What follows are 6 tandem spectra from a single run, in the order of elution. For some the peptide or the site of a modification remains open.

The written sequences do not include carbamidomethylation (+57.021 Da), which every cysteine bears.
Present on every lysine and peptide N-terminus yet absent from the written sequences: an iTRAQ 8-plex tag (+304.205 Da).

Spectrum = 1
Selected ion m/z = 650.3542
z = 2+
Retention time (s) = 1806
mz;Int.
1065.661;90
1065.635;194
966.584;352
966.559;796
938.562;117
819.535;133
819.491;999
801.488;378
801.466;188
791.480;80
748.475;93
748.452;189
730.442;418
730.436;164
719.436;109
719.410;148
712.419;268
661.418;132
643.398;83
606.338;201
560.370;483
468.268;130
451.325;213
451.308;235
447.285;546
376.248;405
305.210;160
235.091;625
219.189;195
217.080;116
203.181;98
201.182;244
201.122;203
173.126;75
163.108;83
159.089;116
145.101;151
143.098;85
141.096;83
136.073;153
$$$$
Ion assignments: 201.12 int(VT) | 217.08 y2-18 | 235.09 y2 | 376.25 b1 | 447.29 b2 | 560.37 b3 | 643.40 b4-18 | 661.42 b4 | 730.44 b5-18 | 748.45 b5 | 801.49 b6-18 | 819.49 b6 | 938.56 a7 | 966.56 b7 | 1065.64 b8
Candidate: AALTSAFVTD
How sure: confident, 99%
Alternatives: n/a

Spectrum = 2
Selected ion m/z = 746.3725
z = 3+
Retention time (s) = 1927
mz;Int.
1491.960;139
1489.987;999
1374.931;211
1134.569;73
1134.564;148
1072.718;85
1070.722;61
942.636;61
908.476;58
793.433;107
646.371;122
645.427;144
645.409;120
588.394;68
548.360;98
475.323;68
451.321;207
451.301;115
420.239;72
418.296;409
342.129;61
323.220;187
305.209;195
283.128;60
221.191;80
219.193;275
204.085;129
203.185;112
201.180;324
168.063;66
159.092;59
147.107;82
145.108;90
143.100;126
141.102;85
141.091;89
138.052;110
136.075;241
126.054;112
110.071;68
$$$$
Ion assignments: 418.30 b1 | 646.37 y5 | 793.43 y6 | 908.48 y7 | 1134.56 y9
Candidate: IQQENNAPEDFPNFIR via the M+1 peak
How sure: tentative, 40%
Alternatives: IQQENN(+0.98)APEDFPNFIR (doubtful, 15%); IQQEN(+0.98)NAPEDFPNFIR (doubtful, 10%)

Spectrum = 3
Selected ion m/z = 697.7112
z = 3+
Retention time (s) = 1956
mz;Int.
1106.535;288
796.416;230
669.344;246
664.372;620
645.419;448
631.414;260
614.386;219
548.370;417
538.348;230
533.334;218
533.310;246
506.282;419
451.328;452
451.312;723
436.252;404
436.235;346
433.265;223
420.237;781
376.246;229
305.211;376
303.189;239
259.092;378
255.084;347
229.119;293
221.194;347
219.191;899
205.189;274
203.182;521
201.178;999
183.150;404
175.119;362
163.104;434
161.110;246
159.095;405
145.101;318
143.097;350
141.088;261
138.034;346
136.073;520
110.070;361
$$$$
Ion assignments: 305.21 tag ion | 436.25 b1 | 451.31 y1 | 548.37 y2 | 645.42 y3 | 664.37 b3 | 1106.54 b7
Candidate: MVEMPVDPLEPPK via the M+1 peak
How sure: confident, 99%
Alternatives: n/a

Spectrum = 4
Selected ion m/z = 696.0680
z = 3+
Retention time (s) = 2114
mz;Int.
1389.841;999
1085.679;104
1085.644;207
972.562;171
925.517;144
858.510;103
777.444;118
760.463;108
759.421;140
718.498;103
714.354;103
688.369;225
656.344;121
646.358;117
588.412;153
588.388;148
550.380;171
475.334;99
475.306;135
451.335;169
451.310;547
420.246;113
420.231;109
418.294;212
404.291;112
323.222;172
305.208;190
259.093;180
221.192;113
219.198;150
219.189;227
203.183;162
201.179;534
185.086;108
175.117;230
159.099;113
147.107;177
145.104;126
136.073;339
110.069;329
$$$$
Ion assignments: none
Candidate: no confident match

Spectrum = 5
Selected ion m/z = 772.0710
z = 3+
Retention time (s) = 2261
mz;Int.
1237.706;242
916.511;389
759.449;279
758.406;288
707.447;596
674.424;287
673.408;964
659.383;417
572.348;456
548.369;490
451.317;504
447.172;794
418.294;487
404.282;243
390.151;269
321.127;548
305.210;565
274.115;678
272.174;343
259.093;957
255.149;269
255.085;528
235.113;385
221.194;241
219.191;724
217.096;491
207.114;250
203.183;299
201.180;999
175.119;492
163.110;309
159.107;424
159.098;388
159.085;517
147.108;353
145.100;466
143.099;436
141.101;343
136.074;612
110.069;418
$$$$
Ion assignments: 110.07 imm H | 175.12 y1 | 418.29 b1 | 707.45 b4
Candidate: IFAAPEPVFPHWQPSER via the M+2 peak
How sure: tentative, 40%
Alternatives: n/a

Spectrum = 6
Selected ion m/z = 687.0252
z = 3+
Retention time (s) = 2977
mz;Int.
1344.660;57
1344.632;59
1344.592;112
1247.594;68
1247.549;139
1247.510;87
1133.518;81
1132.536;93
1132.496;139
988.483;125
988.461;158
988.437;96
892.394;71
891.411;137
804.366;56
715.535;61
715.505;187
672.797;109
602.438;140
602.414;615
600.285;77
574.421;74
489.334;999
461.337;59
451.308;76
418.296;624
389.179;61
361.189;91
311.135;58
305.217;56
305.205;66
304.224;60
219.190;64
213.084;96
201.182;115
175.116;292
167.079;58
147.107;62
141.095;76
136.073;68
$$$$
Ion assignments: 136.07 imm Y | 175.12 y1 | 389.18 int(PSGF) | 418.30 b1 | 461.34 a2 | 489.33 b2 | 574.42 a3 | 600.29 y4 | 602.41 b3 | 672.80 y12^2 | 715.51 b4 | 804.37 y6 | 891.41 y7 | 988.46 y8 | 1132.50 y10 | 1247.55 y11 | 1344.59 y12
Candidate: LALLPN(+0.98)GSPSGFFYDR
How sure: confident, 98%
Alternatives: n/a

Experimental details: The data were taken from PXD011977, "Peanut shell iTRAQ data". Species: Arachis hypogaea. Conditions of this sample: run type: fraction series; material: shell; extract: high-pH reversed-phase peptide fraction; itraq channels: mixed treatment conditions. Protease used: trypsin. Tandem mass spectra were obtained on TripleTOF 5600.